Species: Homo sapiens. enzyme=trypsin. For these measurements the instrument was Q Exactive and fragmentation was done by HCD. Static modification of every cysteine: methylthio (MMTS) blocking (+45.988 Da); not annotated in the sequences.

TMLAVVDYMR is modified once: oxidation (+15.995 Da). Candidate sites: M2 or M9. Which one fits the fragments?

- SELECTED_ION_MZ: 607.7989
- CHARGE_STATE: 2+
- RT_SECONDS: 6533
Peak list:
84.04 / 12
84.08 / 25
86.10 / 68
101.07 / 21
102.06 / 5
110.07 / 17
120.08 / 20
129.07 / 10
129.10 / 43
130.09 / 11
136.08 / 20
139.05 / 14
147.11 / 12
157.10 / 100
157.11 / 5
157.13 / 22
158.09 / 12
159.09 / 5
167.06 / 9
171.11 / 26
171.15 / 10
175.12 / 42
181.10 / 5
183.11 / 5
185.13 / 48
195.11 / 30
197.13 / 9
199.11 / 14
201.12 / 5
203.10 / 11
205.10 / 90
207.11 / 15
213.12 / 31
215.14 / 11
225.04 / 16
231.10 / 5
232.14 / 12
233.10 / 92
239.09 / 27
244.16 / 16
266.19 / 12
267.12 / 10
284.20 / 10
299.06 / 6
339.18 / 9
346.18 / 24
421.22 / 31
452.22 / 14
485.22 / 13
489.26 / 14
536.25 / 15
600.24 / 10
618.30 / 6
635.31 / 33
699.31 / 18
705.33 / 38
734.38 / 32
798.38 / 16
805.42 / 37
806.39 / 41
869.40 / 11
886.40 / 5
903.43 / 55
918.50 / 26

Position of the modification: M9. Written out: TMLAVVDYM(+15.99)R. The fragment evidence, b2 at 233.10, b3 at 346.18 and y5 at 699.31, agrees with M9 but not with M2.

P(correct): 99%
Fragment annotation: 86.10 is imm. L/I, 136.08 is imm. Y, 157.11 is y1-H2O, 158.09 is y1-NH3, 175.12 is y1, 205.10 is a2, 233.10 is b2, 284.20 is internal LAV, 346.18 is b3, 421.22 is y3-CH4SO, 485.22 is y3, 536.25 is y4-CH4SO, 600.24 is y4, 635.31 is y5-CH4SO, 699.31 is y5, 734.38 is y6-CH4SO, 798.38 is y6, 918.50 is y8-CH4SO